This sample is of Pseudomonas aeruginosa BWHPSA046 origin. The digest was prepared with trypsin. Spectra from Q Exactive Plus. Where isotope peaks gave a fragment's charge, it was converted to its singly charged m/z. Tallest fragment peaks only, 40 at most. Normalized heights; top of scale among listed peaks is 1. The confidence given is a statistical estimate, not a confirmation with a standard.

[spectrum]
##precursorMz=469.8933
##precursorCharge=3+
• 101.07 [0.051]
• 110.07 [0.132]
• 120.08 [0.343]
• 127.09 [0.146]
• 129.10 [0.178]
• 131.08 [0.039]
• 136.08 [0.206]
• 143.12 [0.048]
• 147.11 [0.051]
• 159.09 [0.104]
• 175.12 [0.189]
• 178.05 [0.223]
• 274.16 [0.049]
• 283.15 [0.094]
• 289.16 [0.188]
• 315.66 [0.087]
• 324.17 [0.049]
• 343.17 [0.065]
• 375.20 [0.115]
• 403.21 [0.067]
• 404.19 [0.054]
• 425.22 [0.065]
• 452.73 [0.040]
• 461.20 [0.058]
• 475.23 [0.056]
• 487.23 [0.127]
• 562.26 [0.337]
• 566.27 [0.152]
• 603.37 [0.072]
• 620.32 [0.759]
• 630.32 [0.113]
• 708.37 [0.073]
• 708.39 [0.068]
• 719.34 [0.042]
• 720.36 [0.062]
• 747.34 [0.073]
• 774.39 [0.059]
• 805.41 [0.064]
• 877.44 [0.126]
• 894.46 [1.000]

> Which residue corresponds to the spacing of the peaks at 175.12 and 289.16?
gap=114.04; residue=asparagine (N); residue mass=114.04

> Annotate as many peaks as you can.
Imm-H 110.07
Imm-Y 136.08
y1 175.12
y2 289.16
b3 324.17
y3 404.19
y4 475.23
b4 487.23
y5 562.26
b5-H2O 566.27
b6 747.34

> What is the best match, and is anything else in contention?
VSHYPYVSADNR
Match confidence: very strong